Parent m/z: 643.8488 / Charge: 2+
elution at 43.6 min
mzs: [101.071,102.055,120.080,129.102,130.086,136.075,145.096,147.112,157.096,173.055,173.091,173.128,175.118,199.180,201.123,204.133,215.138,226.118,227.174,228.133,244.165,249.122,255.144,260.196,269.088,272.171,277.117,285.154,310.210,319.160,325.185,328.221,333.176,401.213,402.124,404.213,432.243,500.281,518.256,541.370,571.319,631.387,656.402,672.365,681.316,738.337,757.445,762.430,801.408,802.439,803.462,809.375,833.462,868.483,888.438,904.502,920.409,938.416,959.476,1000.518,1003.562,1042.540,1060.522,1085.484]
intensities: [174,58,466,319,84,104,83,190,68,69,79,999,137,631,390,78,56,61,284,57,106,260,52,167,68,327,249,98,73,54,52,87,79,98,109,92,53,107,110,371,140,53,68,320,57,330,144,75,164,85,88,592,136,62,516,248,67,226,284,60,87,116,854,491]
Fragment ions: 175.118 (y1); 272.171 (y2); 401.213 (y3); 500.281 (y4); 571.319 (y5); 672.365 (y6); 801.408 (y7); 888.438 (y8); 959.476 (y9); 1060.522 (y10); 227.174 (b2); 328.221 (b3); 255.144 (y2-17); 310.210 (b3-18); 868.483 (b9-18); 199.180 (a2); 102.055 (imm(E))
Shortlist:
1. LITASETAVEPR	0.99
Elemental formula: C55H95N15O20
Theoretical neutral mass: 1285.6878 Da
Protein match: RNA polymerase-associated protein RapA (rapA, Q9KP70)
Position in protein: 888-899
Species: Vibrio cholerae

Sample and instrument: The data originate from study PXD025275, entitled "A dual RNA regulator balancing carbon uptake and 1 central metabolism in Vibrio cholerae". The origin of the sample is Vibrio cholerae O1 biovar El Tor str. N16961. Sample conditions: material: cell lysate immunoprecipitate; genotype: wild type with SPA-tagged vcdP over-expression plasmid; treatment: anti-FLAG pull-down; medium: LB; time: mid-log phase. Proteolytic enzyme: trypsin. Recorded with HCD fragmentation (instrument: Q Exactive Plus).